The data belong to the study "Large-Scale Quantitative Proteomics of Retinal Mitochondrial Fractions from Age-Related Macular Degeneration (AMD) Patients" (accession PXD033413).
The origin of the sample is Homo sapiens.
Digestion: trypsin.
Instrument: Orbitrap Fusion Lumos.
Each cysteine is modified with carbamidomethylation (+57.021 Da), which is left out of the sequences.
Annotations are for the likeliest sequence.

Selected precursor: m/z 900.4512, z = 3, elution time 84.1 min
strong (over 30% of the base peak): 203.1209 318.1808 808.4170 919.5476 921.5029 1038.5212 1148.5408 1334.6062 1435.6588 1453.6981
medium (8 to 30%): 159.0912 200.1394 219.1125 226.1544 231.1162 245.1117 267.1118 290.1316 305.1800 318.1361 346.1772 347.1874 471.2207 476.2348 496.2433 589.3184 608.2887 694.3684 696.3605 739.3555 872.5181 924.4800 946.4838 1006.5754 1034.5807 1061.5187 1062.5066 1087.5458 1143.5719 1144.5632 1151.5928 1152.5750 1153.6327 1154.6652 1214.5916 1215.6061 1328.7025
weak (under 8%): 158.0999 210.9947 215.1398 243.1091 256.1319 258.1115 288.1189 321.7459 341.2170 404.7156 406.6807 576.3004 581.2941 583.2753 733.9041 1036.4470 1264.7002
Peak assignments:
203.12 → a(2)
1435.66 → y(13)
1334.61 → y(12)
1148.54 → y(10)
1038.52 → b(9)
924.48 → b(8)
231.12 → b(2)
476.23 → y(4)
946.48 → y(8)
589.32 → y(5)
347.19 → y(3)
1151.59 → b(10)
1061.52 → y(9)
696.36 → internal PEEINL
581.29 → internal PKPEE
583.28 → internal PEEIN
1264.70 → b(11)
576.30 → b(10)++
341.22 → internal INL
288.12 → internal TGE
Assignment: MVPKPEEINLLTGESDTQQIEAEK
Posterior probability: 0.99
Other possibilities: nothing close
Modifications: none
Elemental formula: C115H191N29O43S
Precursor error: -2.0 ppm
Share of listed intensity explained: 37%
Backbone bonds with an ion: 12 of 23
Species: Homo sapiens
Peptide ends: one end was not made by the enzyme